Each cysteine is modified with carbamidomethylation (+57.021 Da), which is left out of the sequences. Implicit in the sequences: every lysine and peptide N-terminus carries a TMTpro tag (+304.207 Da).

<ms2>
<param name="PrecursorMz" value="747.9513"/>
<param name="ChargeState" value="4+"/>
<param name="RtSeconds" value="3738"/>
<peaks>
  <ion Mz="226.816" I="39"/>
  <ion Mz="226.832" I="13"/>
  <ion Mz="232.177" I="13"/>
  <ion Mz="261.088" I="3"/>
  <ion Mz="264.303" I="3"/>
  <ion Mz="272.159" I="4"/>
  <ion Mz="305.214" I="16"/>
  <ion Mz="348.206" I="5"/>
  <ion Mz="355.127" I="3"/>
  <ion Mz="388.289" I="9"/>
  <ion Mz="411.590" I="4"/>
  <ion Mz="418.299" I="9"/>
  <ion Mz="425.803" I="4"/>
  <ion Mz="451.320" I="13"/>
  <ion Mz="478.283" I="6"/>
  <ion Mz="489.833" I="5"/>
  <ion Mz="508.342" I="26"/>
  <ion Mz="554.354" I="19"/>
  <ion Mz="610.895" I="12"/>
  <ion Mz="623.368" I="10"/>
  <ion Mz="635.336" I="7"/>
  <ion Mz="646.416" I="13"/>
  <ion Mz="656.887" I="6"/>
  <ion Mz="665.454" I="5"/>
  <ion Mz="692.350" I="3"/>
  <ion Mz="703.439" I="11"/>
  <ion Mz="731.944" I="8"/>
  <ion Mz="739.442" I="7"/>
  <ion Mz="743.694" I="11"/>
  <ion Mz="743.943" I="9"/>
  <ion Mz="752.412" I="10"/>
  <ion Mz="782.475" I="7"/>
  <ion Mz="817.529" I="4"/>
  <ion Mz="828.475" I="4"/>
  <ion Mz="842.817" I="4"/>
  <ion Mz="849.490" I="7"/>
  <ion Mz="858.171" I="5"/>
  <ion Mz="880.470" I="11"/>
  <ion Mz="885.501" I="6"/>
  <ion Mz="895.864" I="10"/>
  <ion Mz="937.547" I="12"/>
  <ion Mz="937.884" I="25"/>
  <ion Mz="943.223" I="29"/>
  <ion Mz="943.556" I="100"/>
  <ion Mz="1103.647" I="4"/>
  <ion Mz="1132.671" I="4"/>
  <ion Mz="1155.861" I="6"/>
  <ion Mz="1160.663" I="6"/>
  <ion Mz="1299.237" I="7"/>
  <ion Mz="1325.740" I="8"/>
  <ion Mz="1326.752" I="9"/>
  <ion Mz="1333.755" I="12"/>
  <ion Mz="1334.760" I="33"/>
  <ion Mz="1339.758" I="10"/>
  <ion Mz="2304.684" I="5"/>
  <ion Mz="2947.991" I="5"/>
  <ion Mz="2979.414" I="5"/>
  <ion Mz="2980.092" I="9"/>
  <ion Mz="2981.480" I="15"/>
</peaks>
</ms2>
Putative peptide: LKQELANGTLKQEN[Deamidated]GK
Confidence: secure, 99%
Formula: C107[13C]28H230N26[15N]8O39; Share of listed intensity explained: 31%; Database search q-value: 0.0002; Observed mass: 2987.776 Da; Order not fixed by the main ion series: none
Labelled peaks: [(272.159, "GTL internal"), (305.214, "tag ion"), (418.299, "b1"), (425.803, "b2++"), (451.320, "y1"), (489.833, "b3++"), (508.342, "y2"), (554.354, "b4++"), (610.895, "b5++"), (623.368, "y3"), (646.416, "b6++"), (656.887, "y6++"), (703.439, "b7++"), (731.944, "b8++"), (743.694, "precursor-NH3++++"), (743.943, "precursor-NH3++++ M+1"), (752.412, "y4"), (782.475, "b9++"), (849.490, "y10++"), (880.470, "y5")]

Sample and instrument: Digestion protease: trypsin. Mass spectrometer: Orbitrap Fusion Lumos.